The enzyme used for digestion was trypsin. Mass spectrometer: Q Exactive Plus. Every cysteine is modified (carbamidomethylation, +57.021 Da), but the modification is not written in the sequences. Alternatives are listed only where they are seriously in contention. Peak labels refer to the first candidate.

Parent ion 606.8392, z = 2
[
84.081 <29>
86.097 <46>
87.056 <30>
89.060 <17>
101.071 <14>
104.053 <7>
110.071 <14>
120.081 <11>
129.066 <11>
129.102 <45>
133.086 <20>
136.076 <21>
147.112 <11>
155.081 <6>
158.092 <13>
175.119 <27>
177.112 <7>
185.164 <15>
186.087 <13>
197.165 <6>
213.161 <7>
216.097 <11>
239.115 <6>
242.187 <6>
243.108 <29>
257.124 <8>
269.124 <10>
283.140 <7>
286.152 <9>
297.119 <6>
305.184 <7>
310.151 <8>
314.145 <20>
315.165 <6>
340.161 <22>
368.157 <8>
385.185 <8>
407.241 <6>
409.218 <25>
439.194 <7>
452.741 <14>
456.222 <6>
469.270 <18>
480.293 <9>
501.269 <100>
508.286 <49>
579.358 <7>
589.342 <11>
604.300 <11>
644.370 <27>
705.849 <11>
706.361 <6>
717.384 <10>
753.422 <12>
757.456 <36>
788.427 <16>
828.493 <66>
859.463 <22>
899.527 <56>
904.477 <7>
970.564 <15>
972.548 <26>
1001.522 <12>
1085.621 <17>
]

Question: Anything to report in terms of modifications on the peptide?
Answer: No modifications to list.

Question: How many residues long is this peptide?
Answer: A total of 12 residues.

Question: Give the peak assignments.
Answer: y1 = 175.119, y5 = 644.370, y6 = 757.456, y7 = 828.493, y8 = 899.527, y9 = 970.564, b2 = 129.066, b3 = 243.108, b4 = 314.145, b5 = 385.185, b6 = 456.222, y1-17 = 158.092, y2-18 = 286.152, b4-17 = 297.119, b5-17 = 368.157, b6-17 = 439.194, a2 = 101.071, int. ANA = 257.124, L/I immonium = 86.097, N immonium = 87.056

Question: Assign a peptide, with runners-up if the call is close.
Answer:
  GANAAAINLLER 99%
Probable co-eluting peptide: KLLAALSGLGDR (2+, m/z 607.37): b2 = 242.187, y6 = 604.300, y7 = 717.384, y8 = 788.427, y9 = 859.463, y10 = 972.548